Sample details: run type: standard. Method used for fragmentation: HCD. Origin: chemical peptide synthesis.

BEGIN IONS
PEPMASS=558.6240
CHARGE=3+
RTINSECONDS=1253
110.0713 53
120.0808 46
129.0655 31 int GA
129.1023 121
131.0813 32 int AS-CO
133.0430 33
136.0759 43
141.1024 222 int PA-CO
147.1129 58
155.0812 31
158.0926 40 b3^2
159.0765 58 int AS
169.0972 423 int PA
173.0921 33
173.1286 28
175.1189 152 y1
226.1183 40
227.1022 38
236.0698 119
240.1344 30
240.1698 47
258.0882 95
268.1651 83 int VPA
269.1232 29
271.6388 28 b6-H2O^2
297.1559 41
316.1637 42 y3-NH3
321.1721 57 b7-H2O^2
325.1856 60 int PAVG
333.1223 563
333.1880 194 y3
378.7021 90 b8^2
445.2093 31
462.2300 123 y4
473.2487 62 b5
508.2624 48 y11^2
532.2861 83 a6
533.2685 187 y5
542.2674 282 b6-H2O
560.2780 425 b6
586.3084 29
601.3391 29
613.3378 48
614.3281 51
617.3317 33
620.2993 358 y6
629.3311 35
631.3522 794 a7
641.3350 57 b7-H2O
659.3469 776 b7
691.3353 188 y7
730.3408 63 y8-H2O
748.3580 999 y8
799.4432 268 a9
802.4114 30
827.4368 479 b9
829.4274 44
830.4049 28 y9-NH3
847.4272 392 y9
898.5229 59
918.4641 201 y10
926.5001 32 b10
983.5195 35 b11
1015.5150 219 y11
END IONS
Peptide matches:
#1 RASSASVPAVGASAEGTR, 0.99
Mods: none | Calculated monoisotopic mass: 1672.8493 Da | Error: +0.5 ppm | Intensity explained: 81% | Precursor neutral mass: 1672.850 Da